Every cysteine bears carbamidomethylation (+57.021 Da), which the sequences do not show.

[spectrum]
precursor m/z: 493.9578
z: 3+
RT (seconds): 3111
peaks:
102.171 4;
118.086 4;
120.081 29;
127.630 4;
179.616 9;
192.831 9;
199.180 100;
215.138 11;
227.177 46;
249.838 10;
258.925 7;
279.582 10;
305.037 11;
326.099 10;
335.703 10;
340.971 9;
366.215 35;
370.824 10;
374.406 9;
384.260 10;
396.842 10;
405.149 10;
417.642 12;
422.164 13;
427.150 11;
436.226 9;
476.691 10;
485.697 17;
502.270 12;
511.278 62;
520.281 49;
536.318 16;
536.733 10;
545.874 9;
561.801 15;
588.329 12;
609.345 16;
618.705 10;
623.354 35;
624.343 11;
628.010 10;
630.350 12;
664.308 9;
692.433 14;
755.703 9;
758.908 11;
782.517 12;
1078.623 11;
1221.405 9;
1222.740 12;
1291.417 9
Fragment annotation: y3 366.215; y5 536.318; y6 623.354; y10^2 520.281; b2 227.177; y10-18^2 511.278; y11-18^2 561.801; b7-18 692.433; a2 199.180; internal-LT 215.138; imm F 120.081
Candidate: LILTPATFSGLPHL (confidence 0.90)
Elemental formula: C71H114N16O18; Precursor error: +1.3 ppm; Bonds covered: 5 of 13; Neutral mass: 1478.852 Da; Order not shown by the fragments: L3-T4, P5-F8, G10-L11, P12-L14

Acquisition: Ion dissociation was performed by HCD. Source: synthetic peptides.